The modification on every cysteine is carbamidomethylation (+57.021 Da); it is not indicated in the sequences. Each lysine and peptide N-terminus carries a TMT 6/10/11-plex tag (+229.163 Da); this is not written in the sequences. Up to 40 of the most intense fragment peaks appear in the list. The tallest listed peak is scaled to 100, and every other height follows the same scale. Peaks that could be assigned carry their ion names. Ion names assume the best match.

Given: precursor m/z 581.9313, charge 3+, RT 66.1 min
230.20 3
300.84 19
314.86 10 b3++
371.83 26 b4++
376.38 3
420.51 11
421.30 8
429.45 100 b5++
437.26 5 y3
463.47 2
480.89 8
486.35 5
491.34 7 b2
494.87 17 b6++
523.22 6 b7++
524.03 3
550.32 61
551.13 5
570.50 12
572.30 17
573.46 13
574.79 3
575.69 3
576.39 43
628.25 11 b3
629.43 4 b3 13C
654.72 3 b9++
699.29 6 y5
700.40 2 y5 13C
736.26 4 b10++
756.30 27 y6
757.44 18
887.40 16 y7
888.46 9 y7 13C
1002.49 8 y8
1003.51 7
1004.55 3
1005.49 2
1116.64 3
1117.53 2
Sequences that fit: {"TCHNDMGDFYVR": 0.99}
Mods: only the fixed ones
Elemental formula: C71[13C]4H111N20[15N]O23S2
Calculated monoisotopic mass: 1742.7708 Da
Mass error: +0.7 ppm
Matched intensity: 51%
Backbone bonds with an ion: 8 of 11
Taxon: Paratrimastix pyriformis
Precursor neutral mass: 1742.772 Da
Order taken from the database: T1-C2, D8-F9, V11-R12

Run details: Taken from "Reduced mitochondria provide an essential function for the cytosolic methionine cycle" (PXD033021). Derived from Paratrimastix pyriformis. Sample details: material: cells; tmt channels: differential centrifugation subcellular fractions (LOPIT). The enzyme used for digestion was trypsin. MS instrument: Orbitrap Fusion | fragmentation: CID. Expect fragment mass errors of up to 0.5 m/z.